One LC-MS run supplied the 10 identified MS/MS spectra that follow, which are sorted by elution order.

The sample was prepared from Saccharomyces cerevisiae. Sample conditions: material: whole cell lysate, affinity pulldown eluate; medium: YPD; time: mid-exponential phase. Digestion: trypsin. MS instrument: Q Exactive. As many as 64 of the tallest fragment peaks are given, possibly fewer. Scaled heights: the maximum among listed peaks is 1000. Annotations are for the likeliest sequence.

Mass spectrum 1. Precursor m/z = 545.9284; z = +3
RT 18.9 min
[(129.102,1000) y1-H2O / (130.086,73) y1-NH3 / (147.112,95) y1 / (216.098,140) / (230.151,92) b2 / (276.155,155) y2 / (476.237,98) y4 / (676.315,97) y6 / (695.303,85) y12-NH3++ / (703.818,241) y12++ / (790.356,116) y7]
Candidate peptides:
* TKTEEEKNAEAEEK (90%)
Mods: none | Elemental formula: C66H110N18O30 | Mass error: -0.1 ppm | Taxon: Saccharomyces cerevisiae | Observed mass: 1634.763 Da | Order not fixed by the main ion series: T1-K2, T3-K7, A9-E10, A11-E12

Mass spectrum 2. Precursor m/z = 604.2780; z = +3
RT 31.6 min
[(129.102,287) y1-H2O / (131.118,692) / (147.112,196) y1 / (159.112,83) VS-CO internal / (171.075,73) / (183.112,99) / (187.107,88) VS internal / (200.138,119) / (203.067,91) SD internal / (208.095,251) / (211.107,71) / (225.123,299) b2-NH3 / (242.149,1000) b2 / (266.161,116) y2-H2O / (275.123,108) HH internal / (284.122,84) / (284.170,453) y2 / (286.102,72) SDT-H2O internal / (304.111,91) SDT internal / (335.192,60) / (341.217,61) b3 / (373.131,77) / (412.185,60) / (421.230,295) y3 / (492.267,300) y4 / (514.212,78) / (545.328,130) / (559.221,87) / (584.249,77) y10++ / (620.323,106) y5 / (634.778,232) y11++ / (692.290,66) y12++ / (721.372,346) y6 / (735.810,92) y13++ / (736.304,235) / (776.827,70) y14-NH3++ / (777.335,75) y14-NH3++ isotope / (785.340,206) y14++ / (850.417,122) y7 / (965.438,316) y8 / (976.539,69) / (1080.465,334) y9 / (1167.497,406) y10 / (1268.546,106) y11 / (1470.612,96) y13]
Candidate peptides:
* IQVSDTSDDETQAHHK (99%)
Mods: none | Elemental formula: C73H115N23O31 | Mass error: -0.4 ppm | Taxon: Saccharomyces cerevisiae | Observed mass: 1809.812 Da | Order not fixed by the main ion series: I1-Q2

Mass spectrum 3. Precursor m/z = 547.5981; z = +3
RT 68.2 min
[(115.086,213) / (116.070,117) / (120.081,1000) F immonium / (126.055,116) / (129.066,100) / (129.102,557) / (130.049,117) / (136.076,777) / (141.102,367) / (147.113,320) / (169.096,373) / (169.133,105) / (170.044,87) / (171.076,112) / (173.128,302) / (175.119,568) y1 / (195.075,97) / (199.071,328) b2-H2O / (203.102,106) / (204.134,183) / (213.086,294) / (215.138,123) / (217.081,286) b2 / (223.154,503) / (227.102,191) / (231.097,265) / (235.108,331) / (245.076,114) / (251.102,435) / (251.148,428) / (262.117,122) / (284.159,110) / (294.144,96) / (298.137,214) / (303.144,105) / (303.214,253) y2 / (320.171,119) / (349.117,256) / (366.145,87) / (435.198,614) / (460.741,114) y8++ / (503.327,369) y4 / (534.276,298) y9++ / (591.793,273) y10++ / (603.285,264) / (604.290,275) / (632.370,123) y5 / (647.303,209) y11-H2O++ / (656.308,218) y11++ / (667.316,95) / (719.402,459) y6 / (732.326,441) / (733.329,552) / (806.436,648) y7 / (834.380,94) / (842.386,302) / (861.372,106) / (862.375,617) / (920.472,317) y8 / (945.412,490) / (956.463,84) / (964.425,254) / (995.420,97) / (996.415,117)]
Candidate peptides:
* ESIEDFNSSESIKR (99%)
Mods: none | Elemental formula: C68H109N19O28 | Mass error: +2.1 ppm | Taxon: Saccharomyces cerevisiae | Observed mass: 1639.772 Da | Order not fixed by the main ion series: E1-S2, S11-I12

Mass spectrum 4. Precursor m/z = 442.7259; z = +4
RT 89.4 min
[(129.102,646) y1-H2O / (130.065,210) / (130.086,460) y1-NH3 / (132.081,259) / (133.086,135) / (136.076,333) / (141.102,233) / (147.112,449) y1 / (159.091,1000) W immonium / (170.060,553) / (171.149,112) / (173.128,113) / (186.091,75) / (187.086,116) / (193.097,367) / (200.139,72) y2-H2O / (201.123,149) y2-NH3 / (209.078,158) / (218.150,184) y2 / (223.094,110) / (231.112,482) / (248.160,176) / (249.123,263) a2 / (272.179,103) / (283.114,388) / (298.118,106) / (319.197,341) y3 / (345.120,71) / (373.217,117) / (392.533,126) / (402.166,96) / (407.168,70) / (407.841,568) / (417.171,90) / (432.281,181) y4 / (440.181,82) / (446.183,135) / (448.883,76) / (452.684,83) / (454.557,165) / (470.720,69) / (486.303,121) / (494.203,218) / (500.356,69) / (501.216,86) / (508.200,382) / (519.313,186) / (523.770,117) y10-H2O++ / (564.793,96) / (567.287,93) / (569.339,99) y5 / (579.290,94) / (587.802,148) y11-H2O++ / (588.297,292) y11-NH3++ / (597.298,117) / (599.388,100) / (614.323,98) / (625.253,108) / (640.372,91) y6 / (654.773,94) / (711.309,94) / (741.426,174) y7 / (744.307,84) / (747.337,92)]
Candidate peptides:
* EFLWQEGHTAHLTAK (99%)
Mods: none | Elemental formula: C81H118N22O23 | Mass error: +0.3 ppm | Taxon: Saccharomyces cerevisiae | Observed mass: 1766.874 Da | Order not fixed by the main ion series: E1-H8

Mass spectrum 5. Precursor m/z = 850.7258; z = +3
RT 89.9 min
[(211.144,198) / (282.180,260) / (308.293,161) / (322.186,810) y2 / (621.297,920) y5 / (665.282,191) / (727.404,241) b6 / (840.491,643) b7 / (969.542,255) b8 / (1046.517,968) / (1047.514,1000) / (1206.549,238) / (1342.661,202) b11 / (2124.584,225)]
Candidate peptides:
* LRQESLLEEEDENNTEPSDFR (90%)
Mods: none | Elemental formula: C105H164N30O44 | Mass error: +1.5 ppm | Taxon: Saccharomyces cerevisiae | Observed mass: 2549.156 Da | Order not fixed by the main ion series: L1-L6, E9-D11, E12-E16, P17-D19, F20-R21

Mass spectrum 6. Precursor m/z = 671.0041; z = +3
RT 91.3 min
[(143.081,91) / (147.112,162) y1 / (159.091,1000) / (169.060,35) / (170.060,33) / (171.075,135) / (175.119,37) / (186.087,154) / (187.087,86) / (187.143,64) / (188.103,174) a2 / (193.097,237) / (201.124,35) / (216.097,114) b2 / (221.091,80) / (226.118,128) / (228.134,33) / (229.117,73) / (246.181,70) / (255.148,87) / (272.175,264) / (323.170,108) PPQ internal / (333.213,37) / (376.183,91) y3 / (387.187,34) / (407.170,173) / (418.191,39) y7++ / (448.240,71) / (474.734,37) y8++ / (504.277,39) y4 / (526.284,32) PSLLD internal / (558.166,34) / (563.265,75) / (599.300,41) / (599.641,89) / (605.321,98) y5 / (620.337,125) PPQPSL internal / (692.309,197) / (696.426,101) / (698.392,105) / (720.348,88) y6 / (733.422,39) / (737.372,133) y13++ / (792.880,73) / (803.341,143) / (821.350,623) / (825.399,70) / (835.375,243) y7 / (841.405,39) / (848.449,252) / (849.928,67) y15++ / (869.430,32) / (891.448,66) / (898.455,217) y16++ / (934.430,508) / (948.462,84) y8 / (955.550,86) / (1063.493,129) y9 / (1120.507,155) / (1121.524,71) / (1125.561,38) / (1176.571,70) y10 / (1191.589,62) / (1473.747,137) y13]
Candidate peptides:
* NTPPQPSLLDIDDTKNDK (99%)
Mods: none | Elemental formula: C85H139N23O33 | Mass error: -0.0 ppm | Taxon: Saccharomyces cerevisiae | Observed mass: 2009.990 Da | Order not fixed by the main ion series: N1-T2, P4-Q5, P6-L8, N16-D17

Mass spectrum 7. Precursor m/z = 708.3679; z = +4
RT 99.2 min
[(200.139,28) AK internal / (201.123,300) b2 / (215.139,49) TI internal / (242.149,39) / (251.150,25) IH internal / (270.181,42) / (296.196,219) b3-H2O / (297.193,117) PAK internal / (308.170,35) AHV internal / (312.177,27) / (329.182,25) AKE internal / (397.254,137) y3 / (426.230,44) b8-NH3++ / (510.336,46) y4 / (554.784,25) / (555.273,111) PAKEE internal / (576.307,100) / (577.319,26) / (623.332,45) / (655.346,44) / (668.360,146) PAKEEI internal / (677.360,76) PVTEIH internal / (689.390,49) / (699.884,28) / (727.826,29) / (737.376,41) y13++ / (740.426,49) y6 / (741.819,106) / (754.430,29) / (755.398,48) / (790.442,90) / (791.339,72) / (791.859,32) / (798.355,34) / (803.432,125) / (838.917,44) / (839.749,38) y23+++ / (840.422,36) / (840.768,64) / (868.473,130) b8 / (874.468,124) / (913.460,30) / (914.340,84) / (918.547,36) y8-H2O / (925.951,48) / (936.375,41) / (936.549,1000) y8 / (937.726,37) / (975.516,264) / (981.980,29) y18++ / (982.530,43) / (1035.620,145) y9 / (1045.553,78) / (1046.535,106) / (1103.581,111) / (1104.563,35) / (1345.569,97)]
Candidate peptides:
* VTIPAKEEISSSDDDAHVPVTEIHLK (90%)
Mods: none | Elemental formula: C123H200N32O44 | Mass error: +1.0 ppm | Taxon: Saccharomyces cerevisiae | Observed mass: 2829.442 Da | Order not fixed by the main ion series: V1-T2, P4-E8, I9-D13, D14-H17, P19-V20, T21-E22, H24-K26

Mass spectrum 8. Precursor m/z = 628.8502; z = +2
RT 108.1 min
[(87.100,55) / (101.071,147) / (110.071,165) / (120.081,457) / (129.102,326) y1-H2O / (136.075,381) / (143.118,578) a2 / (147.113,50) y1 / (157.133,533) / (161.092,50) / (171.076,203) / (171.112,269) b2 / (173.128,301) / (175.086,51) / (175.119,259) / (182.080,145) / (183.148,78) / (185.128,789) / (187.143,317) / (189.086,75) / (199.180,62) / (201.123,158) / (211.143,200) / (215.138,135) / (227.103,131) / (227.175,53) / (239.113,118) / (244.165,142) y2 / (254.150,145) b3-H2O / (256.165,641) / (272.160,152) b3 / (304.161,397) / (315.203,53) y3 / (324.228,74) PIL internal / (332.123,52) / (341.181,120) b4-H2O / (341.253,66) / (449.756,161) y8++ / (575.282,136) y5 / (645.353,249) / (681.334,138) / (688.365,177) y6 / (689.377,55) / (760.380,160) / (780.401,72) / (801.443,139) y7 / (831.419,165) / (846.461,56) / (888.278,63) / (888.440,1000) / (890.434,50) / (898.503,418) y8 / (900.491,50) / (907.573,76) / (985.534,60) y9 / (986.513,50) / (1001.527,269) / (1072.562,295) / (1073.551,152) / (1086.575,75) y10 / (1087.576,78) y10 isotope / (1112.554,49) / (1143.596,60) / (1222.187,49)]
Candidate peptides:
* GITSPILMEAPK (99%)
Mods: none | Elemental formula: C56H97N13O17S | Mass error: +1.0 ppm | Taxon: Saccharomyces cerevisiae | Observed mass: 1255.686 Da | Order not fixed by the main ion series: G1-I2, M8-E9

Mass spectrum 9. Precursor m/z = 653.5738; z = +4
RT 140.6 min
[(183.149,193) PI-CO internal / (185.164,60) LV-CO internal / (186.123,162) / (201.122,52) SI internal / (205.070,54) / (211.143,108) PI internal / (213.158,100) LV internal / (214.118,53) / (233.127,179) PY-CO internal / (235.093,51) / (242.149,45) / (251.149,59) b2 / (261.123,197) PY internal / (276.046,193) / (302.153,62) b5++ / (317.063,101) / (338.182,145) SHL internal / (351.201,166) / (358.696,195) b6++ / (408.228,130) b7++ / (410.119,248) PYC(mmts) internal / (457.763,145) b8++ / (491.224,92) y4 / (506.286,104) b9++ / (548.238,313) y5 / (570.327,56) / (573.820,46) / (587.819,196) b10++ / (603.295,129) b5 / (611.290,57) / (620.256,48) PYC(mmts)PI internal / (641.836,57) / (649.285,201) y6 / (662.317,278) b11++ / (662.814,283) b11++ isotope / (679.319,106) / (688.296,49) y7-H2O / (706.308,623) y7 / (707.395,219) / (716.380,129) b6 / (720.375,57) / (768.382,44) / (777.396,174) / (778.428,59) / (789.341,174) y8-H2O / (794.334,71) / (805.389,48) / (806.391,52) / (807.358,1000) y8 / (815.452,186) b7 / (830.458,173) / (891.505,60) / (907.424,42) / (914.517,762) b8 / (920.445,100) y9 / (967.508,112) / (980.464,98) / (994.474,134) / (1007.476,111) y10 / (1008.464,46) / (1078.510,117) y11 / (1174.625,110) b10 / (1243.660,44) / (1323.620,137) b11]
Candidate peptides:
* IHQSHLVVPYC(mmts)PIASITGTGSNDR (99%)
Mods: methylthio (MMTS) blocking on C11 | Elemental formula: C112H179N33O35S2 | Mass error: -0.8 ppm | Taxon: Saccharomyces cerevisiae | Observed mass: 2610.266 Da | Order not fixed by the main ion series: I1-H2, Q3-H5, P12-I13, S21-R24

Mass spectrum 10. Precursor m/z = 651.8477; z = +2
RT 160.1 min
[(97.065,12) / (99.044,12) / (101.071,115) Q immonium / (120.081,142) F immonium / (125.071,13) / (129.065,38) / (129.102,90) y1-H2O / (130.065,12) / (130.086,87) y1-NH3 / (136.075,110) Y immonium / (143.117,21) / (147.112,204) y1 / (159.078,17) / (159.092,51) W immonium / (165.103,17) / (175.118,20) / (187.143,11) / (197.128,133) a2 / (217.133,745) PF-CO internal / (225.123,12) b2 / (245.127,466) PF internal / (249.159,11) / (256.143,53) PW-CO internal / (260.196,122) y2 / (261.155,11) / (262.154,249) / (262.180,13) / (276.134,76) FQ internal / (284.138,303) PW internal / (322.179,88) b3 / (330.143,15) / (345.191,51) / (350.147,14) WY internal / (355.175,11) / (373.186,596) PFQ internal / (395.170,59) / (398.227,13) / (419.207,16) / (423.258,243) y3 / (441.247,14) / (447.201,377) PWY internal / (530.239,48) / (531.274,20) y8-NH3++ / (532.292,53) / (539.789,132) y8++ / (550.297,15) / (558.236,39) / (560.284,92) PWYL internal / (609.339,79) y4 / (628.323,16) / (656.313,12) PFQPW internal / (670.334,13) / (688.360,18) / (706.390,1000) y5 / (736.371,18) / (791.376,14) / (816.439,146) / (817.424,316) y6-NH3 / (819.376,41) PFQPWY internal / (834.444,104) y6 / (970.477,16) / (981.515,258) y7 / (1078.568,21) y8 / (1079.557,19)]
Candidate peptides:
* (pyro)-QIPFQPWYLK (99%)
Mods: cyclisation to pyroglutamate on the N-terminus | Elemental formula: C67H91N13O14 | Mass error: +0.0 ppm | Taxon: Saccharomyces cerevisiae | Observed mass: 1301.681 Da | Order not fixed by the main ion series: Q1-I2